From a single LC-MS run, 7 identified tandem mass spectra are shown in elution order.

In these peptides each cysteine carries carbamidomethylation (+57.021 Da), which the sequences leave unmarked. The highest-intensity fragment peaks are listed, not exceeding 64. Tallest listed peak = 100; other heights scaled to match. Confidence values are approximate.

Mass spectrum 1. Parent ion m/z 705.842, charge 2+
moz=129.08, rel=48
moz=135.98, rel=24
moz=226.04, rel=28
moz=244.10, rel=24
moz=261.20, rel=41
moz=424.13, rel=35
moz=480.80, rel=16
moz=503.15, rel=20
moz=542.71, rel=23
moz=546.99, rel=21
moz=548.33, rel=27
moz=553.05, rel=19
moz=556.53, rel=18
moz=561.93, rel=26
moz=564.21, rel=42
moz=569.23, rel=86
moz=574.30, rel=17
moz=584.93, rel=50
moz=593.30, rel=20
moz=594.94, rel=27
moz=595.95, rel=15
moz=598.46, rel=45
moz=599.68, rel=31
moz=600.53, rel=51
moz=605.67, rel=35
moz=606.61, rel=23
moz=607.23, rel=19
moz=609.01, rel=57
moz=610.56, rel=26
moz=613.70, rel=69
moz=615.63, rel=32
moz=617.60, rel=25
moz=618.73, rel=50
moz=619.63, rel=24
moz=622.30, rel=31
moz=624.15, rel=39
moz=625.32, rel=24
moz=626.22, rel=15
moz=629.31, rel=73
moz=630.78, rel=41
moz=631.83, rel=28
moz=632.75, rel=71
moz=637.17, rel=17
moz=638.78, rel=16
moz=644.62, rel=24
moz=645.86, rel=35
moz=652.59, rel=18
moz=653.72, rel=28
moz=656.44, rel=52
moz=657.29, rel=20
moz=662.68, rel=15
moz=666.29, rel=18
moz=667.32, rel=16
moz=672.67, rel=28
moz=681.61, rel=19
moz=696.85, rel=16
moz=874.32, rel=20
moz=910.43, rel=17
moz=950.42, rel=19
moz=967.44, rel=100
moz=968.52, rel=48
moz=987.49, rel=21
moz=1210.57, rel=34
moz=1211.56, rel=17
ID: VTDKGDEELYNK
Probability correct: 0.99
Chemical formula: C60H95N15O24
Ions assigned: y1-H2O at 129.08 | immonium Y at 135.98 | y2-NH3 at 244.10 | y2 at 261.20 | y3 at 424.13 | y9(2+) at 548.33 | y10(2+) at 605.67 | b11(2+) at 632.75 | y11(2+) at 656.44 | y5 at 666.29 | p-H2O(2+) at 696.85 | b8 at 874.32 | y7 at 910.43 | y8-NH3 at 950.42 | y8 at 967.44 | y8 iso1 at 968.52 | b9 at 987.49 | y10 at 1210.57 | y10 iso1 at 1211.56

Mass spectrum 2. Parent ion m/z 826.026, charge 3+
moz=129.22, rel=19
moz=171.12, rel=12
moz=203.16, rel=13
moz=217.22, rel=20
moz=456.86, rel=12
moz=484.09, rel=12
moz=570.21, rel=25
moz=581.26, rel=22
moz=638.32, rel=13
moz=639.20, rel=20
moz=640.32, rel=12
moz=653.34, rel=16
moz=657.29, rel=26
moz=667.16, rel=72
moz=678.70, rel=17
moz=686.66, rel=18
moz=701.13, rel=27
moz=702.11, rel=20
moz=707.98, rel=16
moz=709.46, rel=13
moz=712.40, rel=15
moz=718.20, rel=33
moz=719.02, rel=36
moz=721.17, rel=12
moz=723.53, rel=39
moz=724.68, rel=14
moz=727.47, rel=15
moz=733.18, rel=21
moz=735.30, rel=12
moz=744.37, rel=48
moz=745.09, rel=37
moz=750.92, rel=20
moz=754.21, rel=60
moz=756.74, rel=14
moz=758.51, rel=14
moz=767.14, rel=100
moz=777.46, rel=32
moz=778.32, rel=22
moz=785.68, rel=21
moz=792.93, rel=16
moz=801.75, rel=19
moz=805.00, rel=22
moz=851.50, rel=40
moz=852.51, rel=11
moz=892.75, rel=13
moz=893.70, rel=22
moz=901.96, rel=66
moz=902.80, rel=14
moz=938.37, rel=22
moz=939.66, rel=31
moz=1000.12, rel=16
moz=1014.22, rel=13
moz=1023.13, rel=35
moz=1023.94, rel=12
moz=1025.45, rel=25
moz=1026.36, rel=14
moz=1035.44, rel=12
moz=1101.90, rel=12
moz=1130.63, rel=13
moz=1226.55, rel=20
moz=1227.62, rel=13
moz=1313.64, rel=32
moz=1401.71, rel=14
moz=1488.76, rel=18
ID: TDSQNQTTLSSSSNSGYHEYNR
Probability correct: 0.99
Chemical formula: C99H150N32O43; Taxon: Arabidopsis thaliana
Ions assigned: y9(2+) at 570.21 | y4 at 581.26 | y11(2+) or b6-NH3 at 657.29 | y12(2+) at 701.13 | y5 at 718.20 | y13-H2O(2+) at 735.30 | y13(2+) at 744.37 | y20(3+) at 754.21 | y15(2+) at 851.50 | y16(2+) at 901.96 | y7 at 938.37 | b18-H2O(2+) at 939.66 | y18(2+) at 1023.13 | y8 at 1025.45 | y8 iso1 at 1026.36 | y20(2+) at 1130.63 | y10 at 1226.55 | y10 iso1 at 1227.62 | y11 at 1313.64

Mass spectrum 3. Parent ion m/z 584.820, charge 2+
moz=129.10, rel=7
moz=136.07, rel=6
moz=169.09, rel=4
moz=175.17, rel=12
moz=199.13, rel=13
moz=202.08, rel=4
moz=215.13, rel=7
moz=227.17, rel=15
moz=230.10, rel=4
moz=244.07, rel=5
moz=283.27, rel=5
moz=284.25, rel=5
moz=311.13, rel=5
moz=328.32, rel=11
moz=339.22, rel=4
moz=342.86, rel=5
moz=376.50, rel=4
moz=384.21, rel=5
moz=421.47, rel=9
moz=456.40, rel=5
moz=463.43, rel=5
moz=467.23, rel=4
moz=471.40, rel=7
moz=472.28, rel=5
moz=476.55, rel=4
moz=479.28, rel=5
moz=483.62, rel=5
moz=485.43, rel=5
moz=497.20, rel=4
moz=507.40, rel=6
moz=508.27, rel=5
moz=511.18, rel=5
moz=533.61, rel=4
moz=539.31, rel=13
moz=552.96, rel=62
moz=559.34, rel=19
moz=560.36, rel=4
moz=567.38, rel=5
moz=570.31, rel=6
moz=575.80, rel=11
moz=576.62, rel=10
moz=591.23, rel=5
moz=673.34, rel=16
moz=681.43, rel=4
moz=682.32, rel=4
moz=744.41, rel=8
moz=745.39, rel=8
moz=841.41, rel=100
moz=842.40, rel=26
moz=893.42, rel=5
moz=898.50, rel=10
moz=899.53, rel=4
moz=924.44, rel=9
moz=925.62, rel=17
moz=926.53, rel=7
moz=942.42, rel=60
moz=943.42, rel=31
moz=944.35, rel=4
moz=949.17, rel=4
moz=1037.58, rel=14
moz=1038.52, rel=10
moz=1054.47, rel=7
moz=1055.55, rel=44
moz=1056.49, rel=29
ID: EPRQVSEVPK
Probability correct: 0.95
Chemical formula: C50H85N15O17; Taxon: Arabidopsis thaliana
Ions assigned: y1-H2O at 129.10 | a2 at 199.13 | b2 at 227.17 | y2 at 244.07 | b4 at 511.18 | y5 at 559.34 | y5 iso1 at 560.36 | p-H2O(2+) at 575.80 | y8-H2O at 924.44 | b8 or y8-NH3 at 925.62 | y8 at 942.42 | y8 iso1 at 943.42

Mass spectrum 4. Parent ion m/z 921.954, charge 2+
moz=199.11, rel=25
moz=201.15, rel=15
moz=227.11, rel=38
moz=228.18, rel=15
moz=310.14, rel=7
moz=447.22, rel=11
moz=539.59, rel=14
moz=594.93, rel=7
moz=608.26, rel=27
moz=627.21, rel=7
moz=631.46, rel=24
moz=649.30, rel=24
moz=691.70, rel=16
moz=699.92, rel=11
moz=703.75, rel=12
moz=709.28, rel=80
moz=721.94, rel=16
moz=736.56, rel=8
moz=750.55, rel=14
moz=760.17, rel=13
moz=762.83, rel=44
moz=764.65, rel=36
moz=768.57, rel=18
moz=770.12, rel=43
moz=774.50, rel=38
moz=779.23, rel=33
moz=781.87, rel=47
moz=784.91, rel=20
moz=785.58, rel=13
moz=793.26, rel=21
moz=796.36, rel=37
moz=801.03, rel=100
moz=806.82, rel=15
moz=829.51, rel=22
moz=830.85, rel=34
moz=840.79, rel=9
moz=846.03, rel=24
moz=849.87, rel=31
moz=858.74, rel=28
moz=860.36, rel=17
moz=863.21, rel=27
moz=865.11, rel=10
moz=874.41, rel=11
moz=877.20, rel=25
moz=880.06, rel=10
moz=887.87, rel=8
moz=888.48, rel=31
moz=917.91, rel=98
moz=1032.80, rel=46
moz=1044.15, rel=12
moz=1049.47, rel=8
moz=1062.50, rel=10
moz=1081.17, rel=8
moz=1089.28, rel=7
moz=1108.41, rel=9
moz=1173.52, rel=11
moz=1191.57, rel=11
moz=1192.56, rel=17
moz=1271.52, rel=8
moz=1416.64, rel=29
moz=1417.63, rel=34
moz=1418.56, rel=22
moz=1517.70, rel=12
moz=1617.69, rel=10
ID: IIVTPQESDSYYHYK
Probability correct: 0.90
Chemical formula: C85H123N19O27
Ions assigned: a2 at 199.11 | b2 at 227.11 | y2 at 310.14 | y3 at 447.22 | y11-H2O(2+) at 699.92 | y11(2+) at 709.28 | y12-H2O(2+) at 750.55 | y6 at 860.36 | y8 at 1062.50 | y9-H2O at 1173.52 | y9 at 1191.57 | y11 at 1416.64 | y12 at 1517.70

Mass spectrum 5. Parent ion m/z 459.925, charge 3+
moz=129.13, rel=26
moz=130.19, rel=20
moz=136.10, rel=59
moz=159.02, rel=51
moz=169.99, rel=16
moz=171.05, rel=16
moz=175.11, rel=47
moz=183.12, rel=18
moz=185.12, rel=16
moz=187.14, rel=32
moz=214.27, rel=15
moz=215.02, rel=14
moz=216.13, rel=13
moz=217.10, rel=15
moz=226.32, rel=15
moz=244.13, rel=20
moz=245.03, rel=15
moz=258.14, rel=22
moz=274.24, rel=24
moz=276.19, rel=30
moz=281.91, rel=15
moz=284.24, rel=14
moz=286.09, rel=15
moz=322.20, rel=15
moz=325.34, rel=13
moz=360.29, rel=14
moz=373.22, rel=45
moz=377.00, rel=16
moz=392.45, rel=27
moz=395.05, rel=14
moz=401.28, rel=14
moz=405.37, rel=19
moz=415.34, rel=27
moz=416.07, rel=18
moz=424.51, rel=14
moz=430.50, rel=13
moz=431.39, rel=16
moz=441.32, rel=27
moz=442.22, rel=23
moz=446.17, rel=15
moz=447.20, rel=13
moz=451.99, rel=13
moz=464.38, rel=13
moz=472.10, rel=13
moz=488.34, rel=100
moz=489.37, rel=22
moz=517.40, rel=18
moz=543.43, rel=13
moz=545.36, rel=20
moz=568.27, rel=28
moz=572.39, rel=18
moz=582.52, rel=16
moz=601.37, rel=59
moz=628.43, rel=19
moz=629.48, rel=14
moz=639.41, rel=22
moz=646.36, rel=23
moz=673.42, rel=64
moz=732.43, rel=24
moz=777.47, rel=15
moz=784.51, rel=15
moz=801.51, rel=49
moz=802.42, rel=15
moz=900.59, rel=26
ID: KLM(ox)GVTMLDVVR
Probability correct: 0.99
Chemical formula: C59H108N16O17S2
Ions assigned: y1 at 175.11 | y3(2+) at 187.14 | y2 at 274.24 | y3 at 373.22 | b4 or b8(2+) at 446.17 | y4 at 488.34 | y4 iso1 at 489.37 | b5 at 545.36 | y5 at 601.37 | b6 at 646.36 | y6 at 732.43 | b7 at 777.47

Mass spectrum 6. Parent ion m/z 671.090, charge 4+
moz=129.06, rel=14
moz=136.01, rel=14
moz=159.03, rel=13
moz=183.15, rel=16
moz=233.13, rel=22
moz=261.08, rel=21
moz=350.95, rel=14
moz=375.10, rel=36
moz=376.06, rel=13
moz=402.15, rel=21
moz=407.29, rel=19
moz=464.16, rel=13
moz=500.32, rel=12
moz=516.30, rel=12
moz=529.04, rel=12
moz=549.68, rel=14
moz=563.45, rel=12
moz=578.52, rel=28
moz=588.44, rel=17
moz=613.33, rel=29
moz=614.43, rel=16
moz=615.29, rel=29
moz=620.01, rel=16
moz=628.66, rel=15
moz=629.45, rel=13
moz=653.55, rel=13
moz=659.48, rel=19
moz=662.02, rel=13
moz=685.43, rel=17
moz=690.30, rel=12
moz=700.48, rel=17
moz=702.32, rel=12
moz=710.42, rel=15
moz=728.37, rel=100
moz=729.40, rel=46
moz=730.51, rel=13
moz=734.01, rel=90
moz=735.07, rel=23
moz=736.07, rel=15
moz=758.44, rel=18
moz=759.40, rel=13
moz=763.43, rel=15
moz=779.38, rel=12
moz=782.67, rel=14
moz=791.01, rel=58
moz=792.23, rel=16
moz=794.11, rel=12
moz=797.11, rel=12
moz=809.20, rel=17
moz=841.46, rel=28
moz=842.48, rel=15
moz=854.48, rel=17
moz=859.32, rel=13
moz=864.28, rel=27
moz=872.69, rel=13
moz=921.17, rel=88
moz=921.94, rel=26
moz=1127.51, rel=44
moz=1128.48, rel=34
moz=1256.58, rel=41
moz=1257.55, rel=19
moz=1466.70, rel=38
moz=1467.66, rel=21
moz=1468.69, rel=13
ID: TYHVNLIPYNPIEGSEYQRPYK
Probability correct: 0.99
Chemical formula: C124H181N31O36; Taxon: Arabidopsis thaliana
Ions assigned: y1-H2O at 129.06 | immonium Y at 136.01 | b3 at 402.15 | y3 at 407.29 | y4 at 563.45 | b5 at 615.29 | y11(2+) at 685.43 | b6-H2O at 710.42 | b6 at 728.37 | b6 iso1 at 729.40 | y12(2+) at 734.01 | y13(2+) at 791.01 | b7 at 841.46 | b7 iso1 at 842.48 | y6 at 854.48 | y14(2+) at 872.69 | y15(2+) at 921.17 | y9 at 1127.51 | y9 iso1 at 1128.48 | y10 at 1256.58 | y10 iso1 at 1257.55 | y12 at 1466.70 | y12 iso1 at 1467.66

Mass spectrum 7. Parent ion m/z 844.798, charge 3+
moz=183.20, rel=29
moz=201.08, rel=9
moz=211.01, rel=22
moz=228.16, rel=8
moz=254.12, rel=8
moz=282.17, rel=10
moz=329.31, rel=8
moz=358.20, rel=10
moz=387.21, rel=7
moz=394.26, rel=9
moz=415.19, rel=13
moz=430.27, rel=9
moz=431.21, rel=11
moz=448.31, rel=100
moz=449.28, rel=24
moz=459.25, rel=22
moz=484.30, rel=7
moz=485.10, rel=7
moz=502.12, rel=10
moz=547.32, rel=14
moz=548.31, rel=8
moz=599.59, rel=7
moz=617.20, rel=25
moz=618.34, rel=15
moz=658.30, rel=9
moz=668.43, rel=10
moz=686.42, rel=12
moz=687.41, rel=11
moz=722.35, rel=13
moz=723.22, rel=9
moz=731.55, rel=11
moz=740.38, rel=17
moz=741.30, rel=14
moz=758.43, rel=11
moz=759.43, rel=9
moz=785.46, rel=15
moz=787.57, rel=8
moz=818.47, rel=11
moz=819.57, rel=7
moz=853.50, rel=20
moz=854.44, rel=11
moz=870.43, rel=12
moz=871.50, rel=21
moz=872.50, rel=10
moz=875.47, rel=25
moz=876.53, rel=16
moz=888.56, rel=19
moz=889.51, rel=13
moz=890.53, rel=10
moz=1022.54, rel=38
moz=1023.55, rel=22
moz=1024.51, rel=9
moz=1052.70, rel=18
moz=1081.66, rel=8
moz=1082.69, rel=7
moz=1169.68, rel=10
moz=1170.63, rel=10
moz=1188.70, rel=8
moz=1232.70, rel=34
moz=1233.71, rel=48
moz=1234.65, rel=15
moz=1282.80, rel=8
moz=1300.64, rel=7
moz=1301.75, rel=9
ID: LSASAPPYTPTTIPIFGSIAVPGFK
Probability correct: 0.99
Chemical formula: C121H186N26O33
Ions assigned: b2-H2O at 183.20 | b2 at 201.08 | b3-H2O at 254.12 | b5 at 430.27 | y4-NH3 at 431.21 | y4 at 448.31 | y4 iso1 at 449.28 | y5 at 547.32 | y12(2+) at 617.20 | y6 at 618.34 | y7 at 731.55 | y8 at 818.47 | y8 iso1 at 819.57 | b9-H2O at 870.43 | y9 at 875.47 | y9 iso1 at 876.53 | b9 at 888.56 | b9 iso1 at 889.51 | y10 at 1022.54 | y10 iso1 at 1023.55 | y12 at 1232.70 | b13-H2O at 1282.80 | b13 at 1300.64

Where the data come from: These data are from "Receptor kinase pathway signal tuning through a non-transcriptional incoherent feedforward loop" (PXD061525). Taxon: Arabidopsis thaliana. The study asks how CLE45 peptide signalling through the receptor kinase BAM3 regulates its downstream effector MAKR5 in Arabidopsis vascular development. MAKR5-GFP was immunoprecipitated from wild-type or bam3-2 backgrounds after mock or CLE45 treatment in three experiments (roots, seedlings, VISUAL-assay cotyledons). Interactors and MAKR5 phosphorylation were analysed by LC-MS/MS. Conditions of this sample: treatment: CLE45 peptide; material: roots; dose: 20 nM; time: 3 h treatment; extract: anti-GFP immunoprecipitate, gel lane 15-250 kDa. Proteolysis was carried out with trypsin. Source instrument: Orbitrap Fusion. Fragment tolerance: 0.5 m/z.